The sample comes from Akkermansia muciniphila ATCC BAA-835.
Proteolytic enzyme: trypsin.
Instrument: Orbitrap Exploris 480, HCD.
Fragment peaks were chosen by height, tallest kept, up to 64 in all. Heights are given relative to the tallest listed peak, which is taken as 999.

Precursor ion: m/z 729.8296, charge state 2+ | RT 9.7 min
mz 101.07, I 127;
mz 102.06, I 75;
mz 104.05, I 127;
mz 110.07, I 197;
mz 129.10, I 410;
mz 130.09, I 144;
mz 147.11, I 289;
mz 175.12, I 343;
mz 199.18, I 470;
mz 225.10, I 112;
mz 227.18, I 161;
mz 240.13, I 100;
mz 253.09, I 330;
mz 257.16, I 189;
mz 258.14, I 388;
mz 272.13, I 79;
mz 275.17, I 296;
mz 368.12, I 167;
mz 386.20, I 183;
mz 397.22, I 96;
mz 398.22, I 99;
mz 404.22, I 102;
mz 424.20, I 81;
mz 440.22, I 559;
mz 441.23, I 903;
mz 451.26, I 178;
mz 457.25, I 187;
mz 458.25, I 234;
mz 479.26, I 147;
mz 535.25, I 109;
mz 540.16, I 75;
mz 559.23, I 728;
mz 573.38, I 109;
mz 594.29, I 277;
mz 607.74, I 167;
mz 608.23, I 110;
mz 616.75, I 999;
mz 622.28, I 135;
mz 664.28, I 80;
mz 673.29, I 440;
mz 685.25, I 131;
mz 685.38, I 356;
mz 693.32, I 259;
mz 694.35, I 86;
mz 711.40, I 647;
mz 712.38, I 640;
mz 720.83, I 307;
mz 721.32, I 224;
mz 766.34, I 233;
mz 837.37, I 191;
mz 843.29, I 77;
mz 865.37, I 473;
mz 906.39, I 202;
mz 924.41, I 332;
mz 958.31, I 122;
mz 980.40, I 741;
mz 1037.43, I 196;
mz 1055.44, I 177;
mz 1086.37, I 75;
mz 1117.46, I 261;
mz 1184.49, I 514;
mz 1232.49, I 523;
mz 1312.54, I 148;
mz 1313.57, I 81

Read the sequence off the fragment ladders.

The precursor, m/z 729.8296 with charge state 2+, has neutral mass 1457.645 Da.

y ladder as read from the C-terminus, with water plus a proton (19.018) as the base:
y1 147.11: +128.09 = K
y2 275.17: +128.06 = Q
y3 404.22: +129.05 = E
y4 535.25: +131.03 = M
y5 622.28: +87.03 = S
y6 693.32: +71.04 = A
y8 865.37: +172.05 = a mass that would fit D + G
y9 980.40: +115.03 = D
y10 1117.46: +137.06 = H
y11 1232.49: +115.03 = D
How far from the last y ion to MH+? 226.16 = possibly L/I + L/I

Stepping through the b ions from the N-terminus, beginning from a proton (1.007):
b2 227.18: +226.17 = possibly L/I + L/I
b4 479.26: +252.08 = a mass that would fit D + H
b5 594.29: +115.03 = D
b7 766.34: +172.05 = a mass that would fit D + G
b8 837.37: +71.03 = A
b9 924.41: +87.04 = S
b10 1055.44: +131.03 = M
b11 1184.49: +129.05 = E
b12 1312.54: +128.05 = Q
MH+ less water exceeds the last b ion by 128.10, corresponding to K

The steps fix (226.17 Da)DHD(172.05 Da)ASMEQK, where a mass stands for residues that they leave open.

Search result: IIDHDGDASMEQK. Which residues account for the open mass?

Gap 226.17 -> II (226.168)
Gap 172.05 -> GD (172.048)
Whole peptide: calculated 1457.646 Da, measured 1457.645.

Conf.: firm, 99%
Peak labels: immonium Q = 101.07, immonium E = 102.06, immonium M = 104.05, immonium H = 110.07, y1-H2O = 129.10, y1-NH3 = 130.09, y1 = 147.11, a2 = 199.18, internal-DH-CO = 225.10, b2 = 227.18, internal-DH = 253.09, y2-H2O = 257.16, y2-NH3 = 258.14, y2 = 275.17, internal-DHD = 368.12, y3-H2O = 386.20, y3 = 404.22, a4 = 451.26, b4 = 479.26, y4 = 535.25, y10(2+) = 559.23, b5 = 594.29, y11-H2O(2+) = 607.74, y11-NH3(2+) = 608.23, y11(2+) = 616.75, y5 = 622.28, y12-H2O(2+) = 664.28, y12(2+) = 673.29, y6 = 693.32, precursor-H2O(2+) = 720.83, precursor-NH3(2+) = 721.32, b7 = 766.34, b8 = 837.37, y8 = 865.37, b9-H2O = 906.39, b9 = 924.41, y9 = 980.40, b10-H2O = 1037.43, b10 = 1055.44, y10 = 1117.46, b11 = 1184.49, y11 = 1232.49, b12 = 1312.54